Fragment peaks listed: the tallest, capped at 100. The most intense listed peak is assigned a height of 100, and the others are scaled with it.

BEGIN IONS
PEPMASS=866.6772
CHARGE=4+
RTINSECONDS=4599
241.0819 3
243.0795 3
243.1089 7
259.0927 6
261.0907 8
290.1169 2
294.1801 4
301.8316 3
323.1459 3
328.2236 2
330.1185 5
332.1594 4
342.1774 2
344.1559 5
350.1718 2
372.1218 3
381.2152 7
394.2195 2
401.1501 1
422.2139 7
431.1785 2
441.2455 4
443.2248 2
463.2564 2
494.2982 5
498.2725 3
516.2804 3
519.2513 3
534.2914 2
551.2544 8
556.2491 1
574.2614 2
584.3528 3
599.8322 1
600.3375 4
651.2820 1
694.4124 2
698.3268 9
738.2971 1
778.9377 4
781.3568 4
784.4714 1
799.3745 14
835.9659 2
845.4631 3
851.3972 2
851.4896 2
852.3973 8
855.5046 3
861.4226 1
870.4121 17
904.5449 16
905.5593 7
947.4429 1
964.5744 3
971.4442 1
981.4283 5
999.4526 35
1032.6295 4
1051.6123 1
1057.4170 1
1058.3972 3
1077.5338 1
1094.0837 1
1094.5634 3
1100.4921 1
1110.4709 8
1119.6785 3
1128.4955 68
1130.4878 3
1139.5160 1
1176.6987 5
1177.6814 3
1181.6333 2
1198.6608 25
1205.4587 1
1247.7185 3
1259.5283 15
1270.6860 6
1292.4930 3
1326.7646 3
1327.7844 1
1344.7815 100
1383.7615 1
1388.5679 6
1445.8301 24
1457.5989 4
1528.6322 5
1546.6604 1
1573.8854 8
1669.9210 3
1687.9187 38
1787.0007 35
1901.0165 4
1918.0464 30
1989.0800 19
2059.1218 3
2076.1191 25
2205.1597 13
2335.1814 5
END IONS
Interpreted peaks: internal-EE-H2O 241.0819, internal-EM-H2O 243.0795, internal-NQ 243.1089, internal-EE 259.0927, internal-EM 261.0907, internal-SAM 290.1169, y2 294.1801, b4 323.1459, internal-VNQ 342.1774, internal-NQT 344.1559, y3 381.2152, a5 394.2195, b5 422.2139, internal-TAEE 431.1785, internal-PAGSK 441.2455, internal-VNQT 443.2248, y4 494.2982, b6 551.2544, y6 694.4124, b7 698.3268, b14 2+ 738.2971, y15-NH3 2+ 778.9377, b8-H2O 781.3568, b8 799.3745, y16-NH3 2+ 835.9659, b9-H2O 852.3973, b9 870.4121, y8 904.5449, b10-H2O 981.4283, b10 999.4526, y9 1032.6295, y21-H2O 2+ 1094.0837, y21-NH3 2+ 1094.5634, a11 1100.4921, b11-H2O 1110.4709, y10 1119.6785, b11 1128.4955, y11 1176.6987, y12 1247.7185, b12 1259.5283, y13-H2O 1326.7646, y13-NH3 1327.7844, y13 1344.7815, b13 1388.5679, y14 1445.8301, b14-H2O 1457.5989, b15-H2O 1528.6322, b15 1546.6604, y15 1573.8854, y16-H2O 1669.9210, y16 1687.9187, y17 1787.0007, y18-NH3 1901.0165, y18 1918.0464, y19 1989.0800, y20-NH3 2059.1218, y20 2076.1191, y21 2205.1597
Leading candidate: GGAHVEFTAEEMESAMVNQTPAGSKPLSILSFK
Chance of being right: 99%
Other candidates: -
PTMs: none | Calculated mass: 3462.6799 Da | Mass error: -0.1 ppm | Bonds covered: 26 of 32 | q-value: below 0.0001 | From protein: 4-aminobutyrate aminotransferase (SMACR_01953, A0A8S8ZN27) | Organism: Sordaria macrospora | Observed mass: 3462.680 Da | Stretches of unproven order: G1-H4, P26-L27, S28-I29, F32-K33
Further peaks fit a co-eluting peptide: TTFLAPGTQWVGNIVK [z=2] - b3 350.1718, b4 463.2564, b5 534.2914, y11 1198.6608

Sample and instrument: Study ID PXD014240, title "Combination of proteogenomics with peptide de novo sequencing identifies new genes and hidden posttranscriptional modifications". Material from Sordaria macrospora was analysed. Sample details: strain: R19027 (wild type); genotype: wild type; genome: PRJNA391581; material: mycelium; time: 7 days; medium: BMM liquid medium; method: trypsin digestion, pH 8. The proteins were cleaved with trypsin.